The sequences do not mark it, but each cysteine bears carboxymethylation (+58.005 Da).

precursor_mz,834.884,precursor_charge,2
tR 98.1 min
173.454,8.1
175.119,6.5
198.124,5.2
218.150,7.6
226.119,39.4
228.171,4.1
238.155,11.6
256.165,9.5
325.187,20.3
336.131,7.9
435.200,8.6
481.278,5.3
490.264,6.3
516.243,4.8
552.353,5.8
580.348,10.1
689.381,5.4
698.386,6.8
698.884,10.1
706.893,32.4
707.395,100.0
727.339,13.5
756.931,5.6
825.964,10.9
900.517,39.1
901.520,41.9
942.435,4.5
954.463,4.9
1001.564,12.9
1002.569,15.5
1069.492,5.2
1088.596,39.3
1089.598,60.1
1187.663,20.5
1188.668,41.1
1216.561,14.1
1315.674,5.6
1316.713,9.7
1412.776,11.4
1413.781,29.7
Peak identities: 175.12 -> y1, 336.13 -> b3-H2O, 435.20 -> b4-H2O, 516.24 -> y4, 727.34 -> y6, 942.44 -> b8, 954.46 -> y8, 1069.49 -> y9, 1216.56 -> y10
Sequence: HS(fo)TVFDNLPNPEDR (0.25); HST(fo)VFDNLPNPEDR (0.10); anything else (0.65)
These differ only in where the modification sits.
Neutral mass: 1667.753 Da

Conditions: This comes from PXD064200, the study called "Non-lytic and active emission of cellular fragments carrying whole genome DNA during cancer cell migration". Derived from Mus musculus. Digestion enzyme: trypsin. MS used: Orbitrap Fusion.